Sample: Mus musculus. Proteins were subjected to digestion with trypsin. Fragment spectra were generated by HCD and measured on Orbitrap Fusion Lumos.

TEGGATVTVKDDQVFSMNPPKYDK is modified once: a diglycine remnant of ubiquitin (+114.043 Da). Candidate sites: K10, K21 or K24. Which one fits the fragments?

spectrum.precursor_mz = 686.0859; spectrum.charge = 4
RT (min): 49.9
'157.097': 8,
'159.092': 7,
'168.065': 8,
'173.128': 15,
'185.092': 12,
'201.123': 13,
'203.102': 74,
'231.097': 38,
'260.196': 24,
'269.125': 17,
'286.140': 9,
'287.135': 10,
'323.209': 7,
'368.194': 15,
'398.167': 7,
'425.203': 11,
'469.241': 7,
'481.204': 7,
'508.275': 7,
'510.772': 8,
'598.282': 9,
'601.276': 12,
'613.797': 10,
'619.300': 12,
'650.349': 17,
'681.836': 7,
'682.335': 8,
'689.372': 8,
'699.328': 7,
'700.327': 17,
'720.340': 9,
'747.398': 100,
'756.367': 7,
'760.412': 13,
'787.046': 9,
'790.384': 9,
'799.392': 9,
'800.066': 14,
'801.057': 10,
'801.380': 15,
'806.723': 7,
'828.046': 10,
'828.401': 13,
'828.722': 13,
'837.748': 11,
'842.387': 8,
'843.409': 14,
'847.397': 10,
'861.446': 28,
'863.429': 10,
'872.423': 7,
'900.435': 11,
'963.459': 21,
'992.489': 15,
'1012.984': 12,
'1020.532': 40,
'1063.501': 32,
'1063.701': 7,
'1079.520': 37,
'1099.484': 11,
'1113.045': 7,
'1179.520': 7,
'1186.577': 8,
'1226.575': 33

Answer: K10 (TEGGATVTVK(gg)DDQVFSMNPPKYDK). The ions y6+ at 747.398, y9+ at 1079.520 and y10+ at 1226.575 fit K10 and not K21. Localization to K10 is in line with y6+ at 747.398, y9+ at 1079.520 and y10+ at 1226.575; localization to K24 is not.

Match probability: 0.99
Annotated peaks: 425.203 (y3+), 650.349 (y5+), 747.398 (y6+), 861.446 (y7+), 992.489 (y8+), 1079.520 (y9+), 1226.575 (y10+), 613.797 (y10++), 842.387 (y14++), 963.459 (y15++), 1012.984 (y16++), 1063.501 (y17++), 1113.045 (y18++), 837.748 (y22+++), 231.097 (b2+), 398.167 (b5-H2O+), 598.282 (b7-H2O+), 699.328 (b8-H2O+), 700.327 (b13-NH3++), 203.102 (a2+), 681.836 (parent-NH3++++), 173.128 (internal TV-CO), 201.123 (internal TV), 287.135 (internal GGAT), 323.209 (internal PPK)